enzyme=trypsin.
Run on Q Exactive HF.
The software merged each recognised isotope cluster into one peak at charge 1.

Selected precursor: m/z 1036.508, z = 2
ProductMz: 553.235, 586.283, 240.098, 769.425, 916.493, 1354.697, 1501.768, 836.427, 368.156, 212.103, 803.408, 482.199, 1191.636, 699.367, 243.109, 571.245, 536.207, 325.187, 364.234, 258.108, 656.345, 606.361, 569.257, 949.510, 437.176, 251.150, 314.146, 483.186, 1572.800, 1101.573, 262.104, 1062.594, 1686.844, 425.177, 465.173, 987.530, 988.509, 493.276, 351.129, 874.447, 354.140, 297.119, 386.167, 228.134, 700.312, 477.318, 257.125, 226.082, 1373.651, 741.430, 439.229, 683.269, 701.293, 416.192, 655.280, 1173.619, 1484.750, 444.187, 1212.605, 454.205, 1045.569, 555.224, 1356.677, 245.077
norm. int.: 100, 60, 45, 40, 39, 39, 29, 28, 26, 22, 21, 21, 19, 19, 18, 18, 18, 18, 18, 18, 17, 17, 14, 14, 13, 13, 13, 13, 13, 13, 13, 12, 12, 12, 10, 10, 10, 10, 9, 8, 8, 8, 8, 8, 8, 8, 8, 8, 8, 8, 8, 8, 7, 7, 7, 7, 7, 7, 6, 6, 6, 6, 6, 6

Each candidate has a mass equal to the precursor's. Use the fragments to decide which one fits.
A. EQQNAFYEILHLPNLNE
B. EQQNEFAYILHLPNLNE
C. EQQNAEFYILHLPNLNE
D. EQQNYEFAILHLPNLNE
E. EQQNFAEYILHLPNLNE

Which one? A, EQQNAFYEILHLPNLNE.

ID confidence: confident, 99%
Assignments: 553.235 is b5-18; 586.283 is y5; 240.098 is b2-18; 1354.697 is y11; 1501.768 is y12; 836.427 is y7; 368.156 is b3-18; 212.103 is internal PN; 482.199 is b4-18; 1191.636 is y10; 699.367 is y6; 243.109 is internal QN; 571.245 is b5; 325.187 is internal LPN; 364.234 is internal ILH; 258.108 is b2; 569.257 is y5-17; 949.510 is y8; 251.150 is internal LH; 314.146 is internal QNA; 483.186 is b4-17; 1572.800 is y13; 262.104 is y2; 1062.594 is y9; 1686.844 is y14; 493.276 is internal EILH; 386.167 is b3; 228.134 is internal NL; 700.312 is b6-18; 477.318 is internal ILHL; 257.125 is internal QQ; 1373.651 is b11; 439.229 is internal PNLN; 701.293 is b6-17; 1173.619 is y10-18; 1484.750 is y12-17; 1045.569 is y9-17; 245.077 is y2-17